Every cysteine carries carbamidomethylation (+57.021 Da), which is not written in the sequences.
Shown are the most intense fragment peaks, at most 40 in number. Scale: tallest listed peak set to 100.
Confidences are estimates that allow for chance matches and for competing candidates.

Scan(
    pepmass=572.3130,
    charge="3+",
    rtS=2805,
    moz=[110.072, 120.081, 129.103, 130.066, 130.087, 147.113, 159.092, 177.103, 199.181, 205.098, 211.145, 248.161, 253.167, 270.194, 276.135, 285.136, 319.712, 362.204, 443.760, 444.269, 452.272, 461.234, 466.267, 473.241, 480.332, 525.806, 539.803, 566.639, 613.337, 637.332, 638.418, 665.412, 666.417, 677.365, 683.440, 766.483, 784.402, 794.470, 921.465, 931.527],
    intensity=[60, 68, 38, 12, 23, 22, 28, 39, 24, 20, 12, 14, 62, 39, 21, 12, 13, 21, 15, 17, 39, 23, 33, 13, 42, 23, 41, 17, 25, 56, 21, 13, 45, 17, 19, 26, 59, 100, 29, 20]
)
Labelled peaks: 794.470 b6, 120.081 Imm-F, 253.167 b2-NH3, 110.072 Imm-H, 784.402 y6, 637.332 y5, 666.417 b5, 480.332 b4, 539.803 b8++, 270.194 b2, 129.103 y1-H2O, 466.267 b7++, 921.465 y7, 159.092 Imm-W, 613.337 b9++, 130.087 y1-NH3, 461.234 y7++, 147.113 y1, 638.418 a5, 362.204 y3, 276.135 internal-FQ, 931.527 b7, 566.639 precursor-NH3+++, 677.365 b10++, 248.161 y2, 473.241 y4-NH3, 211.145 internal-PL, 285.136 internal-HF
Peptide call: IRPLWQHFFQNTK (near certain)
Modified residues: none; Monoisotopic mass: 1713.9103 Da; Protein: ADP-ribosylation factor-like protein 17 (ARL17A, Q8IVW1); Residues: 74-86; Organism: Homo sapiens; Precursor neutral mass: 1713.917 Da; Order not shown by the fragments: I1-R2, P3-L4

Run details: The sample is from Homo sapiens. The proteins had been digested by trypsin. Peptide fragmentation: HCD.